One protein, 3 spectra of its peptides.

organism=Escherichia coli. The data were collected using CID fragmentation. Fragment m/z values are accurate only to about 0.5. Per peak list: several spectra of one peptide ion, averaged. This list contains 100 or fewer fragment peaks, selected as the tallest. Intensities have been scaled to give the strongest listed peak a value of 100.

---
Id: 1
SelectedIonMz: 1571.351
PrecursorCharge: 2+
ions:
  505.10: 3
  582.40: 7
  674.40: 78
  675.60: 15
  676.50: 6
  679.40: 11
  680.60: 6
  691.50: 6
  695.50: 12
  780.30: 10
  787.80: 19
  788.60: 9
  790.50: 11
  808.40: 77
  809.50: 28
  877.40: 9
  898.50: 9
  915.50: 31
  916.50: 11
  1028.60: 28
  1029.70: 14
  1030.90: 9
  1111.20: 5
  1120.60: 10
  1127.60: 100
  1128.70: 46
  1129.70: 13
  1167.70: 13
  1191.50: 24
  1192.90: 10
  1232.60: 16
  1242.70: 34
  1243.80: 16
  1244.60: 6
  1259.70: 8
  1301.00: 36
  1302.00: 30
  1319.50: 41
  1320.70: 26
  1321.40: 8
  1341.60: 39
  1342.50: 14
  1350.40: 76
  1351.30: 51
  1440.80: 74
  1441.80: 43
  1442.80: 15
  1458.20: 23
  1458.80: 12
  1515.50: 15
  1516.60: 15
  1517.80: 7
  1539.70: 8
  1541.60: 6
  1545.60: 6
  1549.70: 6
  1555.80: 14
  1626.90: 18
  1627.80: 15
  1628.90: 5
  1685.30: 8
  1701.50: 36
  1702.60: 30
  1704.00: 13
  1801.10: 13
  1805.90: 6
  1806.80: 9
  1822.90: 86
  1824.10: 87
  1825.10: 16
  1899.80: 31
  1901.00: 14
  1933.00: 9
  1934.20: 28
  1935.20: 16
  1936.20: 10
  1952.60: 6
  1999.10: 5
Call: IITDVHEPSQAQPVADVVDVIQLPAFLAR
Assignment confidence: very high
Ions assigned:
1127.60: y10
1824.10: y17 M+1
1822.90: y17
674.40: y6
808.40: b7
1350.40: y25^2+
1440.80: y13
1128.70: y10 M+1
1441.80: y13 M+1
1319.50: b12
1341.60: y12
1301.00: y24^2+
1242.70: y11
915.50: y8
1899.80: b18
1028.60: y9
809.50: b7 M+1
1320.70: b12 M+1
1191.50: b11
1458.20: y27^2+
1626.90: y15
1243.80: y11 M+1
675.60: y6 M+1
1627.80: y15 M+1
1515.50: b14
1516.60: b14 M+1
1029.70: y9 M+1
1555.80: y14
1901.00: b18 M+1
1342.50: y12 M+1
1167.70: y22^2+
790.50: b7-H2O
916.50: y8 M+1
679.40: b6
1120.60: b10
780.30: a7
1933.00: y18-H2O
877.40: a8
1806.80: y17-NH3 M+1
898.50: y8-NH3
1805.90: y17-NH3

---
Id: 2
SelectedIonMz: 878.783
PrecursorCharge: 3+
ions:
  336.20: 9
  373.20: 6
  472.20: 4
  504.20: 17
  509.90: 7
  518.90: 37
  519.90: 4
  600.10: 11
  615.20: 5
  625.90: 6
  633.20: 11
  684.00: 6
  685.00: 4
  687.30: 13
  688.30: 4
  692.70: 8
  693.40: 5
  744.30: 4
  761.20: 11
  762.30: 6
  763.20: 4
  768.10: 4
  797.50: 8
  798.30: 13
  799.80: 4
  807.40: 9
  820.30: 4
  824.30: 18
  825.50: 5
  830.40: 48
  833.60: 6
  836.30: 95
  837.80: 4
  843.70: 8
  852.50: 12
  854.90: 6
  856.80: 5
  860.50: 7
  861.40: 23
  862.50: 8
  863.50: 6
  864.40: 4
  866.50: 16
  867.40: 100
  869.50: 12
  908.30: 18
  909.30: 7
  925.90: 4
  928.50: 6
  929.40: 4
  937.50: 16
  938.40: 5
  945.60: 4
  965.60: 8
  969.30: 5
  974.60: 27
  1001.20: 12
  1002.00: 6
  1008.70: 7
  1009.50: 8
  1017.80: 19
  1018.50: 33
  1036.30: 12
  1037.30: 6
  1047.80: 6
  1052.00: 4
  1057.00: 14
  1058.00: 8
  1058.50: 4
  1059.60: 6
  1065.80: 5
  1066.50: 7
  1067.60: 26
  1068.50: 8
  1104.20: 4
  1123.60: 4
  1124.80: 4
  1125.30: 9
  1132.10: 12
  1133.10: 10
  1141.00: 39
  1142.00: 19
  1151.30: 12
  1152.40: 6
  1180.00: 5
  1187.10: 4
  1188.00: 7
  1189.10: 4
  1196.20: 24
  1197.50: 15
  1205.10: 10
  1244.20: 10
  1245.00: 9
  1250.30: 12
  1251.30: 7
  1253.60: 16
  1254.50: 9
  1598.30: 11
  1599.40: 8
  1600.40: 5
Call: KPQFVSPGQMGNIVDKFKEGGNEK
Assignment confidence: very high
Ions assigned:
836.30: y23^3+
830.40: b23^3+
1141.00: y21^2+
518.90: y9^2+
974.60: y18^2+
1067.60: y20^2+
1196.20: y22-H2O^2+
1017.80: y19^2+
908.30: y8
504.20: y5
1253.60: y23^2+ or b12-H2O
937.50: b17^2+
1057.00: b19-H2O^2+
687.30: b6
1132.10: y21-H2O^2+
1036.30: y9
1151.30: y10
600.10: b5
761.20: y7 or y21^3+
633.20: y6
1205.10: y22^2+
336.20: b3-H2O
692.70: b13^2+
909.30: y8 M+1
1037.30: y9 M+1
1152.40: y10 M+1
833.60: y15^2+
373.20: y3-NH3
615.20: y6-H2O
1180.00: b22^2+
744.30: y7-NH3
768.10: y14^2+
925.90: y17^2+
799.80: b15^2+
688.30: b6 M+1

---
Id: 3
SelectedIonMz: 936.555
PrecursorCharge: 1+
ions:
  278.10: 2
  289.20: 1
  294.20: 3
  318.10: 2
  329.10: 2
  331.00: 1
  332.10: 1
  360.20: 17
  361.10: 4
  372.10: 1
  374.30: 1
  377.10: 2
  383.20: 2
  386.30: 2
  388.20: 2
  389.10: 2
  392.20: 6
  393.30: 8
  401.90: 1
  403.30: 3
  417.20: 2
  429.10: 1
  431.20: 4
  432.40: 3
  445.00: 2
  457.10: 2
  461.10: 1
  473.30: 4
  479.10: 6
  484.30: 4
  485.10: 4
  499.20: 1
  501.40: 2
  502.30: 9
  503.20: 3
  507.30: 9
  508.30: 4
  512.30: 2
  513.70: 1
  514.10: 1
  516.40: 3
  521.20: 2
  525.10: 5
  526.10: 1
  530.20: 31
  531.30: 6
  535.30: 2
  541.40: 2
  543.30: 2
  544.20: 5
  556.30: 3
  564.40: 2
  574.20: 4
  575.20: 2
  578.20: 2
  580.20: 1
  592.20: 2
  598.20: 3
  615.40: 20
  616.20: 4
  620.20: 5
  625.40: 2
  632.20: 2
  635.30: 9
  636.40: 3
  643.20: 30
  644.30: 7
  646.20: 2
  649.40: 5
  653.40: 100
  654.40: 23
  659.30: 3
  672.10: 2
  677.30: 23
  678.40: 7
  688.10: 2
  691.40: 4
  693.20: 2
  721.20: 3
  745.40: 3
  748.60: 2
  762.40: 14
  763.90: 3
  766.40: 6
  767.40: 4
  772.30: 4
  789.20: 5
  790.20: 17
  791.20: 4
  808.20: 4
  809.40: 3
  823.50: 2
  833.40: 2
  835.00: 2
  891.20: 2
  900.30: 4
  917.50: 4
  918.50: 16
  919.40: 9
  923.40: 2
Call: LGIPYVFK
Assignment confidence: very high
Ions assigned:
653.40: y5
643.20: b6
654.40: y5 M+1
615.40: a6
790.20: b7
918.50: prec-H2O
762.40: a7
644.30: b6 M+1
791.20: b7 M+1

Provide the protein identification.
2-dehydro-3-deoxyphosphooctonate aldolase (kdsA, P0A715).

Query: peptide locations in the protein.
LGIPYVFK (48-55), IITDVHEPSQAQPVADVVDVIQLPAFLAR (92-120), KPQFVSPGQMGNIVDKFKEGGNEK (139-162).

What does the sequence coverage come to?
Coverage: 61 of 284 residues, 21%.